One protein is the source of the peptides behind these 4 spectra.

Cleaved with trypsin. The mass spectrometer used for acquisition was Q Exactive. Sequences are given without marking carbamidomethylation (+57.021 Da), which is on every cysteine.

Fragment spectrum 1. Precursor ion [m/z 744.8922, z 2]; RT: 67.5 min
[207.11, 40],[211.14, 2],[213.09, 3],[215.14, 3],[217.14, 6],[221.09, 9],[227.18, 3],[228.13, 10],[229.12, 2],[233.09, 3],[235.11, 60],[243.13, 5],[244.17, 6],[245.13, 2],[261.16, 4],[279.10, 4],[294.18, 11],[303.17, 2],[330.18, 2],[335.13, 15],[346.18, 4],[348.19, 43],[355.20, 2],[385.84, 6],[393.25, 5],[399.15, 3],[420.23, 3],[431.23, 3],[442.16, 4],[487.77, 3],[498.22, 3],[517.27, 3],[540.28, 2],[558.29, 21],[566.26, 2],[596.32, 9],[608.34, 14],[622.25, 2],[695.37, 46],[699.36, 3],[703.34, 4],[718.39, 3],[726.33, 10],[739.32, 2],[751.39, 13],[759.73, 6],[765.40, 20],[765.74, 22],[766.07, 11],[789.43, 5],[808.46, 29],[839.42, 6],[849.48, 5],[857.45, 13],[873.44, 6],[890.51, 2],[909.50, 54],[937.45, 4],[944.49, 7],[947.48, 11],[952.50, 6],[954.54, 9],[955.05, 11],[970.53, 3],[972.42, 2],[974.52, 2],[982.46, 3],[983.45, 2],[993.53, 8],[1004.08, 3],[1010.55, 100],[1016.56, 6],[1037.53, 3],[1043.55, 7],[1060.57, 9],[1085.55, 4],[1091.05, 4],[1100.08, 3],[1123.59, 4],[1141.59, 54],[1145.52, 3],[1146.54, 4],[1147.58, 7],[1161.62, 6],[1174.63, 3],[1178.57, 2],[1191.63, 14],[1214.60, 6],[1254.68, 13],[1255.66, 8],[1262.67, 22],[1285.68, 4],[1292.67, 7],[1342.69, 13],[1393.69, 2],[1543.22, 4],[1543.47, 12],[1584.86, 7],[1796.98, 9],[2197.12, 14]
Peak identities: 294.18 (y(2)) | 393.25 (y(3)) | 608.34 (y(5)) | 695.37 (y(6)) | 808.46 (y(7)) | 909.50 (y(8)) | 1010.55 (y(9)) | 1141.59 (y(10)) | 1254.68 (y(11)) | 235.11 (b(2)) | 348.19 (b(3)) | 993.53 (y(9)-NH3) | 1123.59 (y(10)-H2O) | 330.18 (b(3)-H2O) | 1178.57 (b(11)-NH3) | 207.11 (a(2)) | 215.14 (internal TL) | 217.14 (internal LM-CO) | 228.13 (internal QV) | 233.09 (internal MT) | 245.13 (internal LM) | 261.16 (internal FL) | 346.18 (internal LMT)
Proposed sequence: SFLMTTLSSQVFK (99%)

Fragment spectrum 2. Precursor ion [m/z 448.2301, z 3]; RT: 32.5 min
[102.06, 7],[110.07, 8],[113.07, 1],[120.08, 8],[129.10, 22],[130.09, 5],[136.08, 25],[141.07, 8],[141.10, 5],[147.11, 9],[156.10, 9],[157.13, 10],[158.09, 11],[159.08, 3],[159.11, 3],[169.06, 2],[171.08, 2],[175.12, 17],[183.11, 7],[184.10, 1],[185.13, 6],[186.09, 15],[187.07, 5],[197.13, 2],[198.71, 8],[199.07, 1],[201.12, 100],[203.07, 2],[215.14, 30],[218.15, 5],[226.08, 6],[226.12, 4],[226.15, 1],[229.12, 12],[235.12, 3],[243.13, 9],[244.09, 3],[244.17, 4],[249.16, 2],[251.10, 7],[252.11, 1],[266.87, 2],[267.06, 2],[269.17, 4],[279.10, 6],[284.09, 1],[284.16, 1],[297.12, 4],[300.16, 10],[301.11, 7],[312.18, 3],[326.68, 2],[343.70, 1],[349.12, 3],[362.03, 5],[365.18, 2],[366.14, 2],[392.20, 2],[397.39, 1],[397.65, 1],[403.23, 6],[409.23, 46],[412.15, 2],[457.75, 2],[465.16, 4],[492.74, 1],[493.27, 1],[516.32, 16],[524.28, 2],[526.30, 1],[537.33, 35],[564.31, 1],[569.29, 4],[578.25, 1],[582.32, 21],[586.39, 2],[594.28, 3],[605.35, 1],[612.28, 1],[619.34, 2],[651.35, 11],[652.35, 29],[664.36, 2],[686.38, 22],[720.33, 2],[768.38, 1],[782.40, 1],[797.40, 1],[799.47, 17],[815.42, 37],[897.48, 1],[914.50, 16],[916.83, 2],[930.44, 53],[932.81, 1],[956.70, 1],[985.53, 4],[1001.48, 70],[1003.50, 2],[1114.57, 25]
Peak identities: 175.12 (y(1)) | 312.18 (y(2)) | 409.23 (y(3)) | 537.33 (y(4)) | 269.17 (y(4)++) | 652.35 (y(5)) | 326.68 (y(5)++) | 815.42 (y(6)) | 930.44 (y(7)) | 1001.48 (y(8)) | 1114.57 (y(9)) | 229.12 (b(2)) | 158.09 (y(1)-NH3) | 392.20 (y(3)-NH3) | 797.40 (y(6)-H2O) | 201.12 (a(2)) | 157.13 (internal IA-CO) | 159.08 (internal AD-CO) | 185.13 (internal IA) | 187.07 (internal AD) | 226.15 (internal KP) | 235.12 (internal PH) | 251.10 (internal DY-CO) | 279.10 (internal DY) | 300.16 (internal IAD) | 465.16 (internal ADYD) | 110.07 (H immonium) | 136.08 (Y immonium)
Proposed sequence: DIIADYDKPHR (99%)

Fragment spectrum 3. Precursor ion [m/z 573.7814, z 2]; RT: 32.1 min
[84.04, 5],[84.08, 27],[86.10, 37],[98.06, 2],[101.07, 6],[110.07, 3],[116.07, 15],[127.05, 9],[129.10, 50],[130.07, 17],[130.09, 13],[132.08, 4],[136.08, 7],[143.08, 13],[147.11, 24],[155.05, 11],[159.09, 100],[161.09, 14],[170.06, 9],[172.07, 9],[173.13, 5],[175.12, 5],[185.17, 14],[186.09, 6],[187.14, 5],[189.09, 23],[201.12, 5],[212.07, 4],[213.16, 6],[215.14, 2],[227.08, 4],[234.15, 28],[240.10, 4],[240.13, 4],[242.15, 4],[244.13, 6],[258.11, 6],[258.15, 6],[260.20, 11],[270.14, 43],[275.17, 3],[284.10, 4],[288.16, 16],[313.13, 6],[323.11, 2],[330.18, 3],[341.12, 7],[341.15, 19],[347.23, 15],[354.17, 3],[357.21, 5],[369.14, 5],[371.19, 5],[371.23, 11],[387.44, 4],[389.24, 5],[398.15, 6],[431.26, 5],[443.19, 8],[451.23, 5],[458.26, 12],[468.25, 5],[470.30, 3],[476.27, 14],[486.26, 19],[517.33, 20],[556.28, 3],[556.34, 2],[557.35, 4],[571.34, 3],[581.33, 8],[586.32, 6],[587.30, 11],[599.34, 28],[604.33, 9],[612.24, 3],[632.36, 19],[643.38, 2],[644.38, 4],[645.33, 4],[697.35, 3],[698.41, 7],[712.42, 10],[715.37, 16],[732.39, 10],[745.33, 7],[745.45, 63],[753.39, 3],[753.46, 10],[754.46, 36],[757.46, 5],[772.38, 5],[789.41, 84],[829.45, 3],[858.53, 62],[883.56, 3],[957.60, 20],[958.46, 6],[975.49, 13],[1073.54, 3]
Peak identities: 147.11 (y(1)) | 234.15 (y(2)) | 347.23 (y(3)) | 476.27 (y(4)) | 604.33 (y(5)) | 732.39 (y(6)) | 789.41 (y(7)) | 975.49 (y(8)) | 172.07 (b(2)) | 129.10 (y(1)-H2O) | 130.09 (y(1)-NH3) | 458.26 (y(4)-H2O) | 586.32 (y(5)-H2O) | 587.30 (y(5)-NH3) | 715.37 (y(6)-NH3) | 772.38 (y(7)-NH3) | 958.46 (y(8)-NH3) | 155.05 (b(2)-NH3) | 341.12 (b(3)-NH3) | 398.15 (b(4)-NH3) | 371.19 (internal QEL) | 443.19 (internal GQQE) | 84.04 (E-H2O immonium) | 84.08 (K-NH3 immonium) | 86.10 (L/I immonium) | 101.07 (Q immonium) | 159.09 (W immonium)
Proposed sequence: GNWGQQELSK (99%)
Another precursor seems to contribute: STVILDKEIK (2+, m/z 573.35): 189.09 (b(2)) | 260.20 (y(2)) | 288.16 (b(3)) | 389.24 (y(3)) | 517.33 (y(4)) | 632.36 (y(5)) | 745.45 (y(6)) | 858.53 (y(7)) | 957.60 (y(8))

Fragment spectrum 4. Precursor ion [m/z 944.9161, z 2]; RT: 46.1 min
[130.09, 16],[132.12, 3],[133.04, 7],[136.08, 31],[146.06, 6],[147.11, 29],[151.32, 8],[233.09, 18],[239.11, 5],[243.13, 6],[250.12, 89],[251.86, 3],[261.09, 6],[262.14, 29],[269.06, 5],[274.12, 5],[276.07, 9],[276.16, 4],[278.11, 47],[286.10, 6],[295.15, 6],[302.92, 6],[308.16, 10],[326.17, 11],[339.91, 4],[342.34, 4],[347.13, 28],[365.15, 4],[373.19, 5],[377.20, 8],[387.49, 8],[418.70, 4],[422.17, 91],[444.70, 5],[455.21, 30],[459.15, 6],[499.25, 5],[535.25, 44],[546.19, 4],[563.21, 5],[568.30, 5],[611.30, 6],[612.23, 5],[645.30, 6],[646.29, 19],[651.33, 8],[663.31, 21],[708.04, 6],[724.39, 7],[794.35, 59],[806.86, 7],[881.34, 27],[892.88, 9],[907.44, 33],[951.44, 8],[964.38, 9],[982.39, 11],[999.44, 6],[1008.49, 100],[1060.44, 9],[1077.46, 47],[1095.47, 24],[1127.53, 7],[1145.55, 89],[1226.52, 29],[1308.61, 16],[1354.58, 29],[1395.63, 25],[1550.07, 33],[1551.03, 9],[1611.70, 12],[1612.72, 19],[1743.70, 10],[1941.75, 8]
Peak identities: 147.11 (y(1)) | 262.14 (y(2)) | 422.17 (y(3)) | 535.25 (y(4)) | 663.31 (y(5)) | 794.35 (y(6)) | 907.44 (y(7)) | 1008.49 (y(8)) | 1145.55 (y(9)) | 1308.61 (y(10)) | 1395.63 (y(11)) | 1611.70 (y(13)) | 278.11 (b(2)) | 365.15 (b(3)) | 881.34 (b(7)) | 982.39 (b(8)) | 1095.47 (b(9)) | 1226.52 (b(10)) | 1354.58 (b(11)) | 130.09 (y(1)-NH3) | 645.30 (y(5)-H2O) | 646.29 (y(5)-NH3) | 1127.53 (y(9)-H2O) | 261.09 (b(2)-NH3) | 347.13 (b(3)-H2O) | 563.21 (b(5)-H2O) | 964.38 (b(8)-H2O) | 1077.46 (b(9)-H2O) | 250.12 (a(2)) | 239.11 (internal HT) | 274.12 (internal IC) | 276.07 (internal CD) | 373.19 (internal LMQ) | 133.04 (C(cam) immonium) | 136.08 (Y immonium)
Proposed sequence: NYSESYHTLMQICDK (99%)

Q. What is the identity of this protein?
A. Uncharacterized protein (FUT82_11700, A0A0B7GUJ0, Treponema phagedenis).

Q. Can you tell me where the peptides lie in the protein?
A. SFLMTTLSSQVFK (73-85), GNWGQQELSK (368-377), NYSESYHTLMQICDK (378-392), DIIADYDKPHR (458-468).

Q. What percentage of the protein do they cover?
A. 10% of the sequence (49 out of 508 residues).